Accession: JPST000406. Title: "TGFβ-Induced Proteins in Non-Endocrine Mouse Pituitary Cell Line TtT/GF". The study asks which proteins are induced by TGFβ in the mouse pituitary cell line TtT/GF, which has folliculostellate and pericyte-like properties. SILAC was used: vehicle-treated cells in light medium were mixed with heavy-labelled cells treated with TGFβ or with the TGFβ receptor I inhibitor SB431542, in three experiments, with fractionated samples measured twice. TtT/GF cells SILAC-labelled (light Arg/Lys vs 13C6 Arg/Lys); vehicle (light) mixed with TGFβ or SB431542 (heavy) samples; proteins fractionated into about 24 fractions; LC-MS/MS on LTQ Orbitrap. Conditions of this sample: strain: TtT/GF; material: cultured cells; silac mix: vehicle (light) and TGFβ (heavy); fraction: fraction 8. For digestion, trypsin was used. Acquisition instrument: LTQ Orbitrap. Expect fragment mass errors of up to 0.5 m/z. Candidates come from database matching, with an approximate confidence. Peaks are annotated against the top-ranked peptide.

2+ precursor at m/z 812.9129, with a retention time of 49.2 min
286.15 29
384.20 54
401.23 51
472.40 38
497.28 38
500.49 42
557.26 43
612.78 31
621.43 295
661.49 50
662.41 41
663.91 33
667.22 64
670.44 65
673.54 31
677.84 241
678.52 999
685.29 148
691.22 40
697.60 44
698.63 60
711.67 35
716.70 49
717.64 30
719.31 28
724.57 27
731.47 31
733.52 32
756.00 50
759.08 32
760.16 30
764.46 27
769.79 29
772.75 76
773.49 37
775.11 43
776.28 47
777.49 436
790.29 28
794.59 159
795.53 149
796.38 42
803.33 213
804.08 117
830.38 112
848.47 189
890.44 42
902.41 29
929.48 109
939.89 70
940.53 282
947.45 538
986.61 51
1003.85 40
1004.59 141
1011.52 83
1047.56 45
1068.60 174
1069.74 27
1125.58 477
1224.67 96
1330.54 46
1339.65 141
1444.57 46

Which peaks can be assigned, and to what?
m/z 286.15: b2
m/z 384.20: b3-NH3
m/z 401.23: b3
m/z 472.40: a4
m/z 557.26: b5
m/z 621.43: y5
m/z 670.44: y13++
m/z 678.52: y6
m/z 685.29: b7
m/z 777.49: y7
m/z 830.38: b8-H2O
m/z 848.47: b8
m/z 929.48: b9-H2O
m/z 940.53: y8
m/z 947.45: b9
m/z 986.61: b10-H2O
m/z 1004.59: b10
m/z 1011.52: y9
m/z 1068.60: y10
m/z 1069.74: y10 isotope
m/z 1125.58: y11
m/z 1224.67: y12
m/z 1330.54: b13
m/z 1339.65: y13
m/z 1444.57: b14

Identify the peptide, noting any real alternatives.
WVDVGGAYVGPTQNR[Label:13C(6)]
Match probability: 99%
Close rivals: none in contention

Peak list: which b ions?
b2, b3, b5, b7, b8, b9, b10, b13 and b14.

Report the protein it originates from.
Amine oxidase [flavin-containing] A (Maoa, Q64133), residues 62 to 76.

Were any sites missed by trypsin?
The peptide contains none.